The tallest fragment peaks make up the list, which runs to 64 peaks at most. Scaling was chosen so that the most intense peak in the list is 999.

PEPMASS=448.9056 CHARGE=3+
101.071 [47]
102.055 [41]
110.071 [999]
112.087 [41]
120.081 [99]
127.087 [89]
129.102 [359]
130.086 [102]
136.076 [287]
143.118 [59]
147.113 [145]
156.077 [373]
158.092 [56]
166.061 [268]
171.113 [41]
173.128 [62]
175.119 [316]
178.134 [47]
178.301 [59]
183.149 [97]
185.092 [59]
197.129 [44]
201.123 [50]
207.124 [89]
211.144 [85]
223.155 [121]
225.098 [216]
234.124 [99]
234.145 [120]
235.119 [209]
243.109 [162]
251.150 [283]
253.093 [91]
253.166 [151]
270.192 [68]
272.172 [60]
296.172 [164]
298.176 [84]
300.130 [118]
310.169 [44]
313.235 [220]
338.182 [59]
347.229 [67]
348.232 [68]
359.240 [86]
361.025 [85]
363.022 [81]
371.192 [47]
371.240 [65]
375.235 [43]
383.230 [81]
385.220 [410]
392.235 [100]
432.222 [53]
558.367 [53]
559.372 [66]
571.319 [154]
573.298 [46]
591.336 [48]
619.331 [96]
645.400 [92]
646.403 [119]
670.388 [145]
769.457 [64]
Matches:
* IRDPHLEQLSH | confident, 99%
Mods: none; Error: +0.3 ppm; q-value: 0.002; Protein match: Tyrosinase copper-binding domain-containing protein (O3P69_015363, A0AAW0T582); Residues: 49-59; Species: Scylla paramamosain; Measured neutral mass: 1343.695 Da; Peptide ends: one end was not made by the enzyme
Peaks accounted for: 156.077 is y1+ +H, 243.109 is y2+ +S, 432.222 is y7++, 270.192 is b2+ +IR, 385.220 is b3+ +D, 619.331 is b5+ +PH, 310.169 is b5++, 225.098 is y2-H2O+, 338.182 is y3-H2O+, 253.166 is b2-NH3+, 127.087 is b2-NH3++, 591.336 is a5+, 371.192 is LEQ internal, 101.071 is Q immonium, 102.055 is E immonium, 110.071 is H immonium, 112.087 is R-NH3 immonium

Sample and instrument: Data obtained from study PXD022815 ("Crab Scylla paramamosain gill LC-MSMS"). The sample comes from Scylla paramamosain. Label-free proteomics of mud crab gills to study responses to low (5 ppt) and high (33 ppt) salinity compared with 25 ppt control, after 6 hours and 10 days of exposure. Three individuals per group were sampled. The digesting enzyme was trypsin. Instrument used: Orbitrap Fusion Lumos. Fragmentation used: HCD.